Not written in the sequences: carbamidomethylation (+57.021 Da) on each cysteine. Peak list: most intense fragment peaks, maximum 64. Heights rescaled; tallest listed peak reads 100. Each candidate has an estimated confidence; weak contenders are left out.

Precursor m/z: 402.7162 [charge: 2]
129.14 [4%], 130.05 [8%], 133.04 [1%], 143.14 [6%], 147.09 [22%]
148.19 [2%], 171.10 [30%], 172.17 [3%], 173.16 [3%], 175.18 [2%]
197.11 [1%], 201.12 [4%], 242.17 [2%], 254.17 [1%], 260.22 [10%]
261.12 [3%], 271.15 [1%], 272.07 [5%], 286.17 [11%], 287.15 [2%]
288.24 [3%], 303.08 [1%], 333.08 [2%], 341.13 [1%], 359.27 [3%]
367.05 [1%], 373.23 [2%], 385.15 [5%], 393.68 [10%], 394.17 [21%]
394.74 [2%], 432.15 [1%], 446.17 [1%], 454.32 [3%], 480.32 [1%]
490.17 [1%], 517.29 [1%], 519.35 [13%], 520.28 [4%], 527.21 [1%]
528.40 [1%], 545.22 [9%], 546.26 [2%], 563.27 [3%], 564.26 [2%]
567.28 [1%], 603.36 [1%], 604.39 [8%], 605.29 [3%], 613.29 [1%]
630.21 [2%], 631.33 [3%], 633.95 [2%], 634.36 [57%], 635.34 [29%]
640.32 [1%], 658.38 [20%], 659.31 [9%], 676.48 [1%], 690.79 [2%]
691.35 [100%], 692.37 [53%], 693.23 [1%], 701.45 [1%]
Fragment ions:
m/z 147.09: y1 +K
m/z 260.22: y2 +L
m/z 359.27: y3 +V
m/z 519.35: y4 +C
m/z 634.36: y5 +D
m/z 691.35: y6 +G
m/z 171.10: b2 +LG
m/z 286.17: b3 +D
m/z 545.22: b5 +CV
m/z 658.38: b6 +L
m/z 129.14: y1-H2O
m/z 130.05: y1-NH3
m/z 242.17: y2-H2O
m/z 143.14: a2
m/z 393.68: precursor-H2O^2+
m/z 520.28: y4 13C
m/z 546.26: b5 13C
m/z 635.34: y5 13C
m/z 659.31: b6 13C
m/z 692.37: y6 13C
Plausible peptides:
  LGDCVLK | near certain, 99%
Mods: only the fixed ones; Chemical formula: C34H61N9O11S; Monoisotopic mass: 803.4211 Da; Precursor error: -4.1 ppm; Bonds covered: 6 of 6; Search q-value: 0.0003; Organism: Prymnesium parvum; Observed mass: 803.418 Da; Residues whose order the peaks leave open: none

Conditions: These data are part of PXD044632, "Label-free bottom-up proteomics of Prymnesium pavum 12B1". This one is from Prymnesium parvum. Recorded for this sample: strain: 12B1; material: lyophilized cell pellet; extract: tryptic peptides (urea/SDS lysate). The protein sample was treated with trypsin for digestion. Spectra were recorded on Orbitrap Fusion using CID fragmentation. Fragments were measured at unit resolution, so match them within 0.5 m/z.